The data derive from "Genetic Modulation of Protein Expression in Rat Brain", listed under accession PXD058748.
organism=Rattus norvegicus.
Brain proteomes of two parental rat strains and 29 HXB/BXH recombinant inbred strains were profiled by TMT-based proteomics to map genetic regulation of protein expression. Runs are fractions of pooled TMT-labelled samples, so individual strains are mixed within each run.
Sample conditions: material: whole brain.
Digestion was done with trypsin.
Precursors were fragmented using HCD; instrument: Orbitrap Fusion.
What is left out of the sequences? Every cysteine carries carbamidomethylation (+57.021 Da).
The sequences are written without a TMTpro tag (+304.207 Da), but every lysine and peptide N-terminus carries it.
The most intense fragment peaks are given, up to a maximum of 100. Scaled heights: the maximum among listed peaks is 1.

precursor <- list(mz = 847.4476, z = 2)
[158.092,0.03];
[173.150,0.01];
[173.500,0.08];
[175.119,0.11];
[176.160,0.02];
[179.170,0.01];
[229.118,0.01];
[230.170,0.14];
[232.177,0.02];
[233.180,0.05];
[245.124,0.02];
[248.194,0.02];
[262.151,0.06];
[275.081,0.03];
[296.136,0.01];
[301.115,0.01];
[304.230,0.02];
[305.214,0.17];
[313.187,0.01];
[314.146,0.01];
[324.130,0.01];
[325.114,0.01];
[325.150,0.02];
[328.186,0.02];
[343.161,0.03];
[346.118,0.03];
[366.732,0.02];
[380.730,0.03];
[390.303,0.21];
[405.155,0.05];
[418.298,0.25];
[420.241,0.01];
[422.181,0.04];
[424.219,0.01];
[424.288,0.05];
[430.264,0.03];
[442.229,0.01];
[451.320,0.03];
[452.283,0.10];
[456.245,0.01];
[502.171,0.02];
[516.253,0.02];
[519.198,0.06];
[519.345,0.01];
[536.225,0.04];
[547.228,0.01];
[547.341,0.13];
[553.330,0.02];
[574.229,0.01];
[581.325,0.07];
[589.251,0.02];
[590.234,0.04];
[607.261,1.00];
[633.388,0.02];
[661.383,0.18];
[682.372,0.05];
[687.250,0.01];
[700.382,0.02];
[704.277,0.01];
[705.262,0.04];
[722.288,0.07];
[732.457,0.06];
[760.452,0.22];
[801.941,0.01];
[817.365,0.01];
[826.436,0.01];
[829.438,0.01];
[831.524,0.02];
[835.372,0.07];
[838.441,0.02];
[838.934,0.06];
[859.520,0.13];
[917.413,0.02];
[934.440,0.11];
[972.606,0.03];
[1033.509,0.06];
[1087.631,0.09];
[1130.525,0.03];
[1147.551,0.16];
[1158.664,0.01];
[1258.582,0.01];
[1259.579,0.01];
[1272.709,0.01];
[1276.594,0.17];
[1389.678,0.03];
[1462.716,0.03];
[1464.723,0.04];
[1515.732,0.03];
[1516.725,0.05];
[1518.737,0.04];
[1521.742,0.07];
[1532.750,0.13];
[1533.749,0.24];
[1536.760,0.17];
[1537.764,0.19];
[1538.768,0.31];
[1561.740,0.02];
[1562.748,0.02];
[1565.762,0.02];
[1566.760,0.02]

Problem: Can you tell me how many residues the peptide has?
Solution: The peptide has 12 residues.

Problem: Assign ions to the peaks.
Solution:
mz,ion
158.092,y1-NH3
175.119,y1
229.118,internal LD
245.124,y2-NH3
262.151,y2
275.081,internal NC
301.115,internal DAN
305.214,intact tag
313.187,internal NVV
325.150,internal ENV-H2O
328.186,internal VLD
343.161,internal ENV
346.118,internal ANC
390.303,a1
405.155,y3-NH3
418.298,b1
422.181,y3
442.229,internal ENVV
519.198,y4-NH3
519.345,a2
536.225,y4
547.341,b2
589.251,y5-H2O
590.234,y5-NH3
607.261,y5
633.388,a3
661.383,b3
704.277,y6-H2O
705.262,y6-NH3
722.288,y6
732.457,a4
760.452,b4
817.365,y7-H2O
831.524,a5
835.372,y7
838.441,p-H2O++
838.934,p-NH3++
859.520,b5
917.413,y8-NH3
934.440,y8
972.606,b6
1033.509,y9
1087.631,b7
1130.525,y10-NH3
1147.551,y10
1158.664,b8
1258.582,y11-H2O
1259.579,y11-NH3
1272.709,b9
1276.594,y11

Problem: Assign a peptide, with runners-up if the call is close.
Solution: IENVVLDANCSR
Assignment confidence: high

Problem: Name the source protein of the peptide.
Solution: Polyadenylate-binding protein-interacting protein 1 (Paip1, A0A0G2JVP5), residues 396 to 407.

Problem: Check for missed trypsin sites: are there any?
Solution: Zero.

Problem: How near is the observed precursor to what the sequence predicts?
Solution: We calculate m/z 847.4468, so the error is +1.0 ppm.

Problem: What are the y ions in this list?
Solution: y1, y2, y3, y4, y5, y6, y7, y8, y9, y10 and y11.